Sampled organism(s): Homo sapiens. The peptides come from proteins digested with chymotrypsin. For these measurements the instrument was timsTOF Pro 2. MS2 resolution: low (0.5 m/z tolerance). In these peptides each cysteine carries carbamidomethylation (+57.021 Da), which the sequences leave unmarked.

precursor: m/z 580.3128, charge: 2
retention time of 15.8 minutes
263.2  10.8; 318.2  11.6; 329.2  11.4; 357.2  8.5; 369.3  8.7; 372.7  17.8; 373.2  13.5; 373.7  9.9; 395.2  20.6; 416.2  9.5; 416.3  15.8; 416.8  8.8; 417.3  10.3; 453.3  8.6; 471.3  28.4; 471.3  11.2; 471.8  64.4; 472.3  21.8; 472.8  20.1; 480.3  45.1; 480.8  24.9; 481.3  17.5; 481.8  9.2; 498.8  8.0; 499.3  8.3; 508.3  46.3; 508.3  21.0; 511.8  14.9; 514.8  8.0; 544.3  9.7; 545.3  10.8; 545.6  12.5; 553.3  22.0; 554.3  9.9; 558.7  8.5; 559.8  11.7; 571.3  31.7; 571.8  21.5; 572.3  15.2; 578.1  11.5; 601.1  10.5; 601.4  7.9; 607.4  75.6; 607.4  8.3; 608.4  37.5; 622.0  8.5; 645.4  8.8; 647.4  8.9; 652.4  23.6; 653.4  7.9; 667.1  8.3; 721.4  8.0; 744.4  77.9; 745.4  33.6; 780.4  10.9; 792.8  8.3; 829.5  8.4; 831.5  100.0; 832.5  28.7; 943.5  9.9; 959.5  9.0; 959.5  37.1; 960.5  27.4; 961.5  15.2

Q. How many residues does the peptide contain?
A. 10 residues.

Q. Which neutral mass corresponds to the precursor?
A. 1158.611 Da, the result of (m/z minus 1.00728) times 2.

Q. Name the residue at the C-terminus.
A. Tyrosine (Y)

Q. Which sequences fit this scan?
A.
#1 SIQSHVIRGY (confidence 99%)

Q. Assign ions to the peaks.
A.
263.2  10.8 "unassigned"; 318.2  11.6 "unassigned"; 329.2  11.4 "b3+"; 357.2  8.5 "unassigned"; 369.3  8.7 "unassigned"; 372.7  17.8 "y6++"; 373.2  13.5 "unassigned"; 373.7  9.9 "unassigned"; 395.2  20.6 "y3+"; 416.2  9.5 "unassigned"; 416.3  15.8 "b4+"; 416.8  8.8 "unassigned"; 417.3  10.3 "unassigned"; 453.3  8.6 "unassigned"; 471.3  28.4 "unassigned"; 471.3  11.2 "unassigned"; 471.8  64.4 "unassigned"; 472.3  21.8 "unassigned"; 472.8  20.1 "unassigned"; 480.3  45.1 "y8++"; 480.8  24.9 "unassigned"; 481.3  17.5 "unassigned"; 481.8  9.2 "unassigned"; 498.8  8.0 "unassigned"; 499.3  8.3 "unassigned"; 508.3  46.3 "y4+"; 508.3  21.0 "unassigned"; 511.8  14.9 "unassigned"; 514.8  8.0 "unassigned"; 544.3  9.7 "unassigned"; 545.3  10.8 "unassigned"; 545.6  12.5 "unassigned"; 553.3  22.0 "b5+"; 554.3  9.9 "b5+ isotope"; 558.7  8.5 "unassigned"; 559.8  11.7 "unassigned"; 571.3  31.7 "precursor-H2O++"; 571.8  21.5 "unassigned"; 572.3  15.2 "unassigned"; 578.1  11.5 "unassigned"; 601.1  10.5 "unassigned"; 601.4  7.9 "unassigned"; 607.4  75.6 "y5+"; 607.4  8.3 "unassigned"; 608.4  37.5 "unassigned"; 622.0  8.5 "unassigned"; 645.4  8.8 "unassigned"; 647.4  8.9 "unassigned"; 652.4  23.6 "b6+"; 653.4  7.9 "b6+ isotope"; 667.1  8.3 "unassigned"; 721.4  8.0 "unassigned"; 744.4  77.9 "y6+"; 745.4  33.6 "y6+ isotope"; 780.4  10.9 "unassigned"; 792.8  8.3 "unassigned"; 829.5  8.4 "unassigned"; 831.5  100.0 "y7+"; 832.5  28.7 "y7+ isotope"; 943.5  9.9 "unassigned"; 959.5  9.0 "unassigned"; 959.5  37.1 "y8+"; 960.5  27.4 "y8+ isotope"; 961.5  15.2 "unassigned"